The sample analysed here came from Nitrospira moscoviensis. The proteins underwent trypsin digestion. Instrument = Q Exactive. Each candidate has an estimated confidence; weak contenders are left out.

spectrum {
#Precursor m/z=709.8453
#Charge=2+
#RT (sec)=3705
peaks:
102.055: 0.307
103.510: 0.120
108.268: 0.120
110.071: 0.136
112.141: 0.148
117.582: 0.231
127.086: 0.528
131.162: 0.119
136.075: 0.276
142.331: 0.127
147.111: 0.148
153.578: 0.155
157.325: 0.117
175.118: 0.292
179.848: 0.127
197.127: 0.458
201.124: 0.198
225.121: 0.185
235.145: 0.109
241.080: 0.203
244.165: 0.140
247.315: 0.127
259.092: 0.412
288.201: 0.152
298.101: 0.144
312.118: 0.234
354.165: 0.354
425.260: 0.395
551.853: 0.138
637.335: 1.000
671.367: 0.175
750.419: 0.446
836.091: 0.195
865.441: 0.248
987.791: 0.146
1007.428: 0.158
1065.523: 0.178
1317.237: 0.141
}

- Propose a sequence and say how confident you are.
  (-17.03)-QIEEADLPDHIR
Estimated confidence: very high, 99%

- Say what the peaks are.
  * 102.055 = imm. E
* 110.071 = imm. H
* 175.118 = y1
* 197.127 = a2
* 225.121 = b2
* 241.080 = internal-EE-H2O
* 259.092 = internal-EE
* 288.201 = y2
* 354.165 = b3
* 425.260 = y3
* 637.335 = y5
* 750.419 = y6
* 865.441 = y7
* 1065.523 = y9